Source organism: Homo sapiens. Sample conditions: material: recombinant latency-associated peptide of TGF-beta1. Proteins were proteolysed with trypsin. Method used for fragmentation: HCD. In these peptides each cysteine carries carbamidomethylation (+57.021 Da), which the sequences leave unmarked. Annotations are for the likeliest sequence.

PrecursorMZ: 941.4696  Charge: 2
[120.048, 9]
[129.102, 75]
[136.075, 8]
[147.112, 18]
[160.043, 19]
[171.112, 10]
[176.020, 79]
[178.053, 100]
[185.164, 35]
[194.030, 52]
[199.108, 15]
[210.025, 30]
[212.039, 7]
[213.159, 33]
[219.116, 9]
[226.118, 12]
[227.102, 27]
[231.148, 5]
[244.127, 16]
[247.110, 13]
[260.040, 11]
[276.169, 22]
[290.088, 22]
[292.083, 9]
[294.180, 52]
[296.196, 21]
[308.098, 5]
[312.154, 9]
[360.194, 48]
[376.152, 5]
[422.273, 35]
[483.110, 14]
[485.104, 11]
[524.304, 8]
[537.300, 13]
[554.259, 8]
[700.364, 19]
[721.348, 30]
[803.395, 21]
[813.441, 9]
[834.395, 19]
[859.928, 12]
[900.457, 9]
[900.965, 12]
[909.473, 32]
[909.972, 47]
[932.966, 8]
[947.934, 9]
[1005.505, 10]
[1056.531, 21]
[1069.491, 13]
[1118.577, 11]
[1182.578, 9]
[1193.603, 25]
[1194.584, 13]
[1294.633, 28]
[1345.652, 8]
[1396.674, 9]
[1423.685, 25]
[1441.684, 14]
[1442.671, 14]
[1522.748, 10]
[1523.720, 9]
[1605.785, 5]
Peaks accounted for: 147.11 = y1+ +K | 294.18 = y2+ +F | 422.27 = y3+ +K | 537.30 = y4+ +D | 700.36 = y5+ +Y | 813.44 = y6+ +I | 1056.53 = y8+ +NE | 1294.63 = y10+ +TH | 1423.69 = y11+ +E | 1522.75 = y12+ +V | 213.16 = b2+ +VL | 360.19 = b3+ +M(+15.99) | 1069.49 = b9+ | 1182.58 = b10+ +I | 1345.65 = b11+ +Y | 129.10 = y1-H2O+ | 276.17 = y2-H2O+ | 1605.79 = y13-CH4SO+ | 296.20 = b3-CH4SO+ | 524.30 = b5-CH4SO+ | 1118.58 = b10-CH4SO+ | 1396.67 = b12-CH4SO+ | 1442.67 = b12-H2O+ | 185.16 = a2+ | 909.47 = parent-CH4SO++ | 932.97 = parent-NH3++ | 376.15 = int(M(+15.99)VE) | 554.26 = int(YDKF) | 136.08 = Y immonium | 909.97 = parent-CH4SO++ isotope
ID: VLM(+15.99)VETHNEIYDKFK
Est. probability: 0.99
Other possibilities: none in contention
Mods: oxidation on M3
Chemical formula: C85H132N20O26S
Monoisotopic mass: 1880.9342 Da
Precursor error: -5.1 ppm
Share of listed intensity explained: 49%
Bonds covered: 11 of 14
Protein match: Transforming growth factor beta-1 proprotein (TGFB1, P01137)
Location: 111-125